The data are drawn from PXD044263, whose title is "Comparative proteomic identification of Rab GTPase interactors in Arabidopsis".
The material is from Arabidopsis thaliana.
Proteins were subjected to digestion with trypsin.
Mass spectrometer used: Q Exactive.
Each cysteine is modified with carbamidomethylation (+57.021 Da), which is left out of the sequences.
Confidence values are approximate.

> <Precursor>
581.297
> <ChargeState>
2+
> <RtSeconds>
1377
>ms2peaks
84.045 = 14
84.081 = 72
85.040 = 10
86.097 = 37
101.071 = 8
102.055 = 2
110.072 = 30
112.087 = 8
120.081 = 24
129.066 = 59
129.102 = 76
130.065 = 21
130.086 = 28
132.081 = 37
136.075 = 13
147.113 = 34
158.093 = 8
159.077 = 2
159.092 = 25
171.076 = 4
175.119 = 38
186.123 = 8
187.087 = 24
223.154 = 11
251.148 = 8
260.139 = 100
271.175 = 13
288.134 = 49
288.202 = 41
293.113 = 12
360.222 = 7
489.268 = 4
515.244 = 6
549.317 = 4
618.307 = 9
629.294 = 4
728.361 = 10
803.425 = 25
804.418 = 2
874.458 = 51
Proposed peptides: {"TWAGKEENVK": "99%"}
Chemical formula: C51H80N14O17
Intensity explained: 53%
Backbone bonds with an ion: 6 of 9
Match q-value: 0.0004
Measured neutral mass: 1160.579 Da
Peak identities:
| m/z | ion |
|---|---|
| 260.14 | a2 |
| 129.10 | y1-H2O |
| 84.08 | imm K-NH3 |
| 874.46 | y8 |
| 288.13 | b2 |
| 147.11 | y1 |
| 130.09 | y1-NH3 |
| 159.09 | imm W |
| 803.43 | y7 |
| 84.05 | imm E-H2O |
| 618.31 | y5 |
| 360.22 | y3 |
| 489.27 | y4 |
| 102.06 | imm E |